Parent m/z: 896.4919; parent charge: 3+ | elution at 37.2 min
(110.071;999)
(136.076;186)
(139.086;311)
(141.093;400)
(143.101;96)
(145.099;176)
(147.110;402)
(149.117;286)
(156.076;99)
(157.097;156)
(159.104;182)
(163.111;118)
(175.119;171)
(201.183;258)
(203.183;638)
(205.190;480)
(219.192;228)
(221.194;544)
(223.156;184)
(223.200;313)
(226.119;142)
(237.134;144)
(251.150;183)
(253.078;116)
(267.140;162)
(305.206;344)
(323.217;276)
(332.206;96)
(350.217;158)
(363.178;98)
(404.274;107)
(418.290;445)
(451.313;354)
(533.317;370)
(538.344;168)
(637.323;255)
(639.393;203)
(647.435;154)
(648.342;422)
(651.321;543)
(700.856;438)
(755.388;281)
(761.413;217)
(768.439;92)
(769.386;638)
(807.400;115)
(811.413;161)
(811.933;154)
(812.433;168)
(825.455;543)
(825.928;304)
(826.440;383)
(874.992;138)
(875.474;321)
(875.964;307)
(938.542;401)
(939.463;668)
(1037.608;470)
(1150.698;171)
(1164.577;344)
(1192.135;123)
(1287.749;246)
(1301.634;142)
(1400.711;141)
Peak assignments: 451.313 is y1 +K[+304.2054], 538.344 is y2 +S, 639.393 is y3 +T, 768.439 is y4 +E, 825.455 is y5 +G, 938.542 is y6 +I, 1037.608 is y7 +V, 1150.698 is y8 +I, 1287.749 is y9 +H, 874.992 is y13^2, 418.290 is b1 +[+304.2054]-I, 533.317 is b2 +D, 648.342 is b3 +D, 811.413 is b4 +Y, 939.463 is b5 +Q, 1164.577 is b7 +PQ, 1301.634 is b8 +H, 651.321 is b8^2, 1400.711 is b9 +V, 700.856 is b9^2, 769.386 is b10^2 +H, 825.928 is b11^2 +I, 875.474 is b12^2 +V, 223.156 is internal HI-CO, 226.119 is internal QP, 237.134 is internal HV, 251.150 is internal HI, 350.217 is internal VHI, 363.178 is internal PQH, 110.071 is imm H, 136.076 is imm Y
Peptide: [+304.2054]-IDDYQPQHVHIVIGETSK[+304.2054] (prob. 99%)
Modified residues: an iTRAQ 8-plex tag on the N-terminus and an iTRAQ 8-plex tag on K18 | Formula: C106[13C]14H191N31[15N]2O36 | Precursor error: -0.0 ppm | Share of listed intensity explained: 55% | Precursor neutral mass: 2686.454 Da

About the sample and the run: Biological source: Penaeus vannamei. Sample details: material: hepatopancreas; treatment: white spot syndrome virus infection; time: 12 h post infection. Digest: trypsin. Mass spectrometer: Q Exactive HF.